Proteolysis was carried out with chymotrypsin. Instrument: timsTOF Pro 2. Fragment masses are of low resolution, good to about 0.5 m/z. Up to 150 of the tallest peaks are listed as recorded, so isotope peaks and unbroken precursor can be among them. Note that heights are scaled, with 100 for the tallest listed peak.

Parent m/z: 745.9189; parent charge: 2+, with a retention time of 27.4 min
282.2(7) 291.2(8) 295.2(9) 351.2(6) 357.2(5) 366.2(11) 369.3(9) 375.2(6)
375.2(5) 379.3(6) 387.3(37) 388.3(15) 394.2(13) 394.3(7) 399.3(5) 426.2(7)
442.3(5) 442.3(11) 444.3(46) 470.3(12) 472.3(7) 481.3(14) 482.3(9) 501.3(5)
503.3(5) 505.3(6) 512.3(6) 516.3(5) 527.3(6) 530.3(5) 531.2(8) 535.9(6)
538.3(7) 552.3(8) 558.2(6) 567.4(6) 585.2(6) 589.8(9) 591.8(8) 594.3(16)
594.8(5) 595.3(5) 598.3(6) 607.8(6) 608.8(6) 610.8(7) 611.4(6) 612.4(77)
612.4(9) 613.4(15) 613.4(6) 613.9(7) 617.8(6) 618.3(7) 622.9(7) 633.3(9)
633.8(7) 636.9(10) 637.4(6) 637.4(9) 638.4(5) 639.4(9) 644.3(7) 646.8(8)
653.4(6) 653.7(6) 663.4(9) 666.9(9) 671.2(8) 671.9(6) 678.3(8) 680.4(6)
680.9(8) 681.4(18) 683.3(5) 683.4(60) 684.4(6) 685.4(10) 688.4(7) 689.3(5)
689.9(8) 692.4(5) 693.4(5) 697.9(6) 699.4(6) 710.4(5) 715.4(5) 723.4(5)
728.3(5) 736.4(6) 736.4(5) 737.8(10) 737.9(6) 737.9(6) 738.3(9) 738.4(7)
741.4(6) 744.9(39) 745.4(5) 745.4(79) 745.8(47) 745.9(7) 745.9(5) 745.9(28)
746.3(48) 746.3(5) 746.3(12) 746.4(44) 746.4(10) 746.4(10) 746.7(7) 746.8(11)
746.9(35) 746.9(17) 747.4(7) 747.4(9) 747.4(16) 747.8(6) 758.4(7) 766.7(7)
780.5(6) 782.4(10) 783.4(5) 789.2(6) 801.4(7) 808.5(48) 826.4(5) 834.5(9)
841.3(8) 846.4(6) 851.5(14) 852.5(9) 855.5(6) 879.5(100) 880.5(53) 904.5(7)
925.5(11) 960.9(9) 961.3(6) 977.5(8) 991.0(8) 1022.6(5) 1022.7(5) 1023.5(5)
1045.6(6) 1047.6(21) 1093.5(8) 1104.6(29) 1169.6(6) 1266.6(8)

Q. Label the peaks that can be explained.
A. 357.2 = b3, 369.3 = y4-H2O, 387.3 = y4, 426.2 = y5-H2O, 442.3 = a4, 444.3 = y5, 470.3 = b4, 567.4 = b5, 594.3 = y7-H2O, 612.4 = y7, 636.9 = b14²⁺, 681.4 = a7, 683.4 = y8, 684.4 = y8 13C, 692.4 = b7-NH3, 782.4 = y9, 783.4 = y9 13C, 808.5 = b8, 851.5 = a9, 879.5 = b9, 880.5 = b9 13C, 1047.6 = b11, 1104.6 = b12

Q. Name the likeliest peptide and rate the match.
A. ARELPAAVAPAGPASL
Certainty: high
Competing matches: -

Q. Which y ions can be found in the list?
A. y4, y5, y7, y8 and y9.

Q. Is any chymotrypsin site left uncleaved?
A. Zero.

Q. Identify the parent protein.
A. 6-phosphogluconolactonase (PGLS, O95336), residues 55 to 70.